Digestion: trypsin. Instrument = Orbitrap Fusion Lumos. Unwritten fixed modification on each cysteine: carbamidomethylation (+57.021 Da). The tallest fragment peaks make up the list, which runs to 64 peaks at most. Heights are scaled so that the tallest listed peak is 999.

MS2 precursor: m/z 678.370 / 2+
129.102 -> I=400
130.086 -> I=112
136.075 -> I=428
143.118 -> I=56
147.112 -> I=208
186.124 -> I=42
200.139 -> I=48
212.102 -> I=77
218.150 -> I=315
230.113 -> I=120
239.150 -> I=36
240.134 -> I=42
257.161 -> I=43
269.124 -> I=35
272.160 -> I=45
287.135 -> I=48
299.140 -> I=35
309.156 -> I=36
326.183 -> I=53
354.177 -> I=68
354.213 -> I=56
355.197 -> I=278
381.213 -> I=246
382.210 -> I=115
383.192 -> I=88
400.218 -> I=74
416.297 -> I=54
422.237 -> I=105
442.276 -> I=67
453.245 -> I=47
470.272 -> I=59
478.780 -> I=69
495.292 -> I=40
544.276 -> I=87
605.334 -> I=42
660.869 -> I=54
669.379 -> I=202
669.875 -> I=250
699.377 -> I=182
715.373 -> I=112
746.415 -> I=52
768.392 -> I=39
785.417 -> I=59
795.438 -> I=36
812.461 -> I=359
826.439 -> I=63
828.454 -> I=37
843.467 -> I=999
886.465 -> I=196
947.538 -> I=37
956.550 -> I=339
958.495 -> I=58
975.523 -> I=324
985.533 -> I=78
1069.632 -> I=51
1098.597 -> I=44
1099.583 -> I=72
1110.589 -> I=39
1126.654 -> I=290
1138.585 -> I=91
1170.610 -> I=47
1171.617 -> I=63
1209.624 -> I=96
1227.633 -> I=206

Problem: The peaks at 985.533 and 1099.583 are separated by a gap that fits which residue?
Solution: The separation is 114.050, consistent with asparagine (N) at residue mass 114.043.

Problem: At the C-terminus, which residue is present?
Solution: It is lysine (K).

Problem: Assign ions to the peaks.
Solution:
- 147.11: y1 +K
- 218.15: y2 +A
- 381.21: y3 +Y
- 544.28: y4 +Y
- 785.42: y6 +QL
- 886.47: y7 +T
- 985.53: y8 +V
- 1099.58: y9 +N
- 1170.61: y10 +A
- 1227.63: y11 +G
- 186.12: b2 +KG
- 257.16: b3 +A
- 470.27: b5 +NV
- 699.38: b7 +TQ
- 812.46: b8 +L
- 975.52: b9 +Y
- 1138.59: b10 +Y
- 1209.62: b11 +A
- 129.10: y1-H2O
- 130.09: y1-NH3
- 200.14: y2-H2O
- 768.39: y6-NH3
- 239.15: b3-H2O
- 240.13: b3-NH3
- 354.18: b4-NH3
- 453.25: b5-NH3
- 795.44: b8-NH3
- 958.50: b9-NH3
- 442.28: a5
- 1110.59: a10
- 136.08: imm Y
- 1171.62: y10 isotope

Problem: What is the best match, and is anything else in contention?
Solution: KGANVTQLYYAK
Reliability: 99%
Could also be: none
Probable co-eluting peptide: QTGILPNSELRK [z=2] - b2 230.11, b3 287.14, b4 400.22, y3 416.30, y6 746.42, y7 843.47, y8 956.55, y9 1069.63, y10 1126.65